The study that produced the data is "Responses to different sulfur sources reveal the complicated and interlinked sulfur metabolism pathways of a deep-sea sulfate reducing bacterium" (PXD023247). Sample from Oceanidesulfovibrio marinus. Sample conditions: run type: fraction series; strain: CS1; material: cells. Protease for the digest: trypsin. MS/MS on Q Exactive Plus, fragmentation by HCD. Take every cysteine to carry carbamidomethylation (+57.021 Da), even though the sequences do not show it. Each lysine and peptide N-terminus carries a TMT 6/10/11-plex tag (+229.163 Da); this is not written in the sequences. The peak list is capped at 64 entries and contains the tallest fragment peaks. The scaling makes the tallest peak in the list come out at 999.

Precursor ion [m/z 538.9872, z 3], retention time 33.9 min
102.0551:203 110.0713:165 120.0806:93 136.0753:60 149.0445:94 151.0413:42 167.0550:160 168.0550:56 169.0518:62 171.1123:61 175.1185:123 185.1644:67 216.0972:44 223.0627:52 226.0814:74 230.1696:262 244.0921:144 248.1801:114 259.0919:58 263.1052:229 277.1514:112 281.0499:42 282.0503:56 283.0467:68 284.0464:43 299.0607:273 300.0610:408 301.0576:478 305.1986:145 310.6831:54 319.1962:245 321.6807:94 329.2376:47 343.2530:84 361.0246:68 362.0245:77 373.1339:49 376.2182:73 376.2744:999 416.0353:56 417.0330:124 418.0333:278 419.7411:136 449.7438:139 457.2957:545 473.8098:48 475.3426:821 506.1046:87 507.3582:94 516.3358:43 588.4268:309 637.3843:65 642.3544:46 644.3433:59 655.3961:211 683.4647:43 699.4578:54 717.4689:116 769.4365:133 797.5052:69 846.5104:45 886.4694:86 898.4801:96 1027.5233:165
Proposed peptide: LNPTNEELVK
Match probability: 99%
Mods: only the fixed ones; Elemental formula: C66[13C]8H125N15[15N]2O22; Theoretical neutral mass: 1613.9394 Da; Precursor error: +0.2 ppm; Matched intensity: 44%; Backbone bonds with an ion: 8 of 9; Protein: Glycine--tRNA ligase beta subunit (glyS, A0A6M4X901); Location: 304-313; Organism: Oceanidesulfovibrio marinus; Measured neutral mass: 1613.940 Da; Termini: one end was not made by the enzyme; Order not fixed by the main ion series: P3-T4
What each peak is:
- y1, 376.2744
- y2, 475.3426
- y3, 588.4268
- y4, 717.4689
- y5, 846.5104
- b1, 343.2530
- b2, 457.2957
- b4, 655.3961
- b5, 769.4365
- b6, 898.4801
- b7, 1027.5233
- y4-H2O, 699.4578
- b4-H2O, 637.3843
- internal-NEE, 373.1339
- imm(E), 102.0551
- intact tag, 230.1696